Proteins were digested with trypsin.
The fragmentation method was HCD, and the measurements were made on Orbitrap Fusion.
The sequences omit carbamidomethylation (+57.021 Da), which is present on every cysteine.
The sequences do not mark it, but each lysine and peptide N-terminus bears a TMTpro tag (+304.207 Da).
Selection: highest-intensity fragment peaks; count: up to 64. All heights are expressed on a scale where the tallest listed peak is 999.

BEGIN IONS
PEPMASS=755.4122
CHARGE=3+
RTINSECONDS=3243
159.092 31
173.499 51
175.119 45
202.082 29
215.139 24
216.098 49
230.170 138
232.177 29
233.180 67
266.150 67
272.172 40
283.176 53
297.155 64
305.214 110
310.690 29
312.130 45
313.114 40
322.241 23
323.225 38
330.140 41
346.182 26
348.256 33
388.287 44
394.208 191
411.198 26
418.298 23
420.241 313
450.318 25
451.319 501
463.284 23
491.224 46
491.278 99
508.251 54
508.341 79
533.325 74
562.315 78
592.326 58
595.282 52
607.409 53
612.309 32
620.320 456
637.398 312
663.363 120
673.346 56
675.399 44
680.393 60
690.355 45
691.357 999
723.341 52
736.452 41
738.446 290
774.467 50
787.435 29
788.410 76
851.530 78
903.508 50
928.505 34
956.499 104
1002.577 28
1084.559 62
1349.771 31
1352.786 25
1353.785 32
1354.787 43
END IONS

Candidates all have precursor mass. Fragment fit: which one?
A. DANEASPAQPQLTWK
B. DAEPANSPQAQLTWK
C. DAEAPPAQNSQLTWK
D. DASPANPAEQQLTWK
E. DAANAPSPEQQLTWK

C, i.e. DAEAPPAQNSQLTWK. Matching the b and y ions to the spectrum gives 6 for A, 8 for B, 12 for C, 6 for D and 7 for E.

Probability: 99%
Fragment matches: 451.319: y1, 637.398: y2, 738.446: y3, 851.530: y4, 787.435: y11^2+, 420.241: b1, 491.278: b2, 620.320: b3, 691.357: b4, 788.410: b5, 956.499: b7, 1084.559: b8, 310.690: y2-NH3^2+, 673.346: b4-H2O, 463.284: a2, 592.326: a3, 663.363: a4, 928.505: a7, 202.082: internal-NS, 215.139: internal-LT, 216.098: internal-SQ, 266.150: internal-APP, 297.155: internal-PAQ, 312.130: internal-QNS-H2O, 330.140: internal-QNS, 394.208: internal-PPAQ, 411.198: internal-PAQN, 508.251: internal-PPAQN, 595.282: internal-PPAQNS, 159.092: imm W, 305.214: cleaved tag